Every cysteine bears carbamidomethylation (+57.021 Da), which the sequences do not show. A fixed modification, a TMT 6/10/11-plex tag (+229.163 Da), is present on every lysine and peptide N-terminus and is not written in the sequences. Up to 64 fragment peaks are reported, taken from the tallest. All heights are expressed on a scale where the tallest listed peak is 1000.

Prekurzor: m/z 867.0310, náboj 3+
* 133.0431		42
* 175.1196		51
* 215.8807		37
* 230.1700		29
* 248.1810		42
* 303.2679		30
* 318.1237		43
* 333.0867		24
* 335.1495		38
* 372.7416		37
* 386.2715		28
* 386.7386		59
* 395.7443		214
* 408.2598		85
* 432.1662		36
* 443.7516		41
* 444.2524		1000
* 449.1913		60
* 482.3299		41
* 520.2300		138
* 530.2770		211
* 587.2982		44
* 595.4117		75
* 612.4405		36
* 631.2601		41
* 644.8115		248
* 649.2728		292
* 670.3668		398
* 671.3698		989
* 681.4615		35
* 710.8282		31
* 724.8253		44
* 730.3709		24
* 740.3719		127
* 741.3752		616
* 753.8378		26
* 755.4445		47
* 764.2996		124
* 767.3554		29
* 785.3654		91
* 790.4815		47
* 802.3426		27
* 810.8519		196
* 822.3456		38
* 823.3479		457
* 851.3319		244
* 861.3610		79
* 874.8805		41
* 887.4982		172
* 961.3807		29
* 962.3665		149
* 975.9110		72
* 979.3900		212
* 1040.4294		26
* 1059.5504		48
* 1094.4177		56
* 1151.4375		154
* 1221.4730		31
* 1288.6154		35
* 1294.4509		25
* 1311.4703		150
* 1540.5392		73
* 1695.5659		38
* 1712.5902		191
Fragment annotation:
175.1196	y1
335.1495	y2
449.1913	y3
520.2300	y4
649.2728	y5
764.2996	y6
851.3319	y7
979.3900	y8
1094.4177	y9
1151.4375	y10
1311.4703	y11
1540.5392	y13
1712.5902	y15
386.2715	b1
612.4405	b3
386.7386	b4^2+
887.4982	b5
444.2524	b5^2+
1059.5504	b7
530.2770	b7^2+
587.2982	b8^2+
1288.6154	b9
644.8115	b9^2+
724.8253	b10^2+
810.8519	b12^2+
874.8805	b13^2+
975.9110	b15^2+
1040.4294	b16^2+
318.1237	y2-NH3
432.1662	y3-NH3
631.2601	y5-H2O
961.3807	y8-H2O
962.3665	y8-NH3
1294.4509	y11-NH3
1695.5659	y15-NH3
482.3299	b2-NH3
595.4117	b3-NH3
755.4445	b4-NH3
802.3426	b12-NH3^2+
861.3610	parent-NH3^3+
333.0867	internal CN[+0.9840]G
133.0431	imm C(cam)
230.1700	intact tag
Proposed sequence: RLLCN[+0.9840]GDNDCGDQSDEANCR
ID confidence: very strong, 99%
Molecular formula: C95[13C]4H160N33[15N]O42S3
Error: +0.6 ppm
Cleavages seen: 17 of 19
Species: Mus musculus
Precursor neutral mass: 2598.071 Da
Order not shown by the fragments: G6-D7

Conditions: The analysed material came from Mus musculus. The sample: strain: NOD; fraction: HiRIEF fraction 02. The peptides come from proteins digested with trypsin. The peptide ions were fragmented by HCD; the mass spectrometer was Q Exactive HF.